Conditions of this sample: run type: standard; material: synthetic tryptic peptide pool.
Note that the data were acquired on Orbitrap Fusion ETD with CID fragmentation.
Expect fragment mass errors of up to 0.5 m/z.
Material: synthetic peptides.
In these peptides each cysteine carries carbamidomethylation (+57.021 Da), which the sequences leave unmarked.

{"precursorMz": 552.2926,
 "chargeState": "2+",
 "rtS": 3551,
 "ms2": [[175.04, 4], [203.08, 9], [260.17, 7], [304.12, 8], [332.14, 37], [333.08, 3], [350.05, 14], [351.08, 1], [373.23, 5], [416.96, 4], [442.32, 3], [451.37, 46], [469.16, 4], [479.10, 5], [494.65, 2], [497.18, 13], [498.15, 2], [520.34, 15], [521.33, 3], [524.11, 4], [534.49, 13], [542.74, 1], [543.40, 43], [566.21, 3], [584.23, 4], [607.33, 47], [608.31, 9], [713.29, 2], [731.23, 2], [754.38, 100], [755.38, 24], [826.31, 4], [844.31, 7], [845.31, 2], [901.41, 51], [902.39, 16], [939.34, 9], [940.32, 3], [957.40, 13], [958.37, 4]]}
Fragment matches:
* 260.17 = y2 +LK
* 373.23 = y3 +L
* 520.34 = y4 +F
* 607.33 = y5 +S
* 304.12 = y5++
* 754.38 = y6 +F
* 901.41 = y7 +F
* 451.37 = y7++
* 494.65 = y8++ +S
* 203.08 = b2 +DS
* 350.05 = b3 +F
* 497.18 = b4 +F
* 584.23 = b5 +S
* 731.23 = b6 +F
* 844.31 = b7 +L
* 957.40 = b8 +L
* 442.32 = y7-H2O++
* 332.14 = b3-H2O
* 479.10 = b4-H2O
* 566.21 = b5-H2O
* 713.29 = b6-H2O
* 826.31 = b7-H2O
* 939.34 = b8-H2O
* 175.04 = a2
* 469.16 = a4
* 543.40 = parent-H2O++
* 351.08 = b3 M+1
* 498.15 = b4 M+1
* 521.33 = y4 M+1
* 608.31 = y5 M+1
* 755.38 = y6 M+1
* 845.31 = b7 M+1
* 902.39 = y7 M+1
* 940.32 = b8-H2O M+1
* 958.37 = b8 M+1
Call: DSFFSFLLK (very strong, 99%)
Mods: none
Formula: C55H78N10O14
Cleavages seen: 8 of 8
Measured neutral mass: 1102.571 Da
Peptide ends: one end was not made by the enzyme
Order taken from the database: none